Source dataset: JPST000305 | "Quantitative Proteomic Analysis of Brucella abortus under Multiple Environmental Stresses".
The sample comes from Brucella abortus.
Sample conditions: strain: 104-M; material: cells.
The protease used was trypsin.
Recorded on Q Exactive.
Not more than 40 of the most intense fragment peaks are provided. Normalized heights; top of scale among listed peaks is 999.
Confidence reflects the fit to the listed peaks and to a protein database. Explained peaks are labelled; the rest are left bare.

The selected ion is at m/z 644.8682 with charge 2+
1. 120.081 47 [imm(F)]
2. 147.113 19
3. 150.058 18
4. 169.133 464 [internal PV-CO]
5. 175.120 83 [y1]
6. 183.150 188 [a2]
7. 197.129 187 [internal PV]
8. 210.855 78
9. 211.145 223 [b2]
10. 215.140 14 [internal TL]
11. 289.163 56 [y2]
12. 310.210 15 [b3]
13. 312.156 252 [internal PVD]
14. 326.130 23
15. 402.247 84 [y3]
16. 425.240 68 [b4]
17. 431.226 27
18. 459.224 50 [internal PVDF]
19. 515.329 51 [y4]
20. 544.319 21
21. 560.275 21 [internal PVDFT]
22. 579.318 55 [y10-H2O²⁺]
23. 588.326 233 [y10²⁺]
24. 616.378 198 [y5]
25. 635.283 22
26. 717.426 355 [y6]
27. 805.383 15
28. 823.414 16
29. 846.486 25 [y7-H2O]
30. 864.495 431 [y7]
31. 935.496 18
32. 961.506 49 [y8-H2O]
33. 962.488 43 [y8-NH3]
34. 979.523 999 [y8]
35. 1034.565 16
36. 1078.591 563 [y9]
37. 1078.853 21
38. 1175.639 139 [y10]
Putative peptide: LPVDFTTLLNR [0.99]
PTMs: none
Theoretical neutral mass: 1287.7187 Da
Bond coverage: 10 of 10
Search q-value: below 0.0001
Neutral mass: 1287.722 Da